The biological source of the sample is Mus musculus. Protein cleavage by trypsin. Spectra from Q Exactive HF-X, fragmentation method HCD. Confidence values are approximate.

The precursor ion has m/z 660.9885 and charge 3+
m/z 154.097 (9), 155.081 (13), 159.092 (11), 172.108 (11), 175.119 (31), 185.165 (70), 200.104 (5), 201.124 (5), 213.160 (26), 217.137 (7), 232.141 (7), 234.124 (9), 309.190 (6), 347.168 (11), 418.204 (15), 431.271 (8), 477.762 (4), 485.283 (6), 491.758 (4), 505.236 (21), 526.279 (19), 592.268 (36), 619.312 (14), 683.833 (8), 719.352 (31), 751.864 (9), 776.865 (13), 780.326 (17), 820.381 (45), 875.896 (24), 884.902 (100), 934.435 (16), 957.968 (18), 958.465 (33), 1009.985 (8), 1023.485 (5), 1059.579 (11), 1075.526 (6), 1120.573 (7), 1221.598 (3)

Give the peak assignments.
* 175.119 = y1
* 185.165 = a2
* 201.124 = int(TV)
* 213.160 = b2
* 526.279 = y8(2+)
* 619.312 = y10(2+)
* 683.833 = y11(2+)
* 719.352 = y12(2+)
* 776.865 = y13(2+)
* 820.381 = y14(2+)
* 875.896 = y15-H2O(2+)
* 884.902 = y15(2+)
* 934.435 = y16(2+)

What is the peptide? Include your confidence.
  LVESDAEADTVREVYER (confidence 99%)

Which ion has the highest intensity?
m/z 884.902 represents y15(2+), namely the last 15 residues (ESDAEADTVREVYER), charge 2+.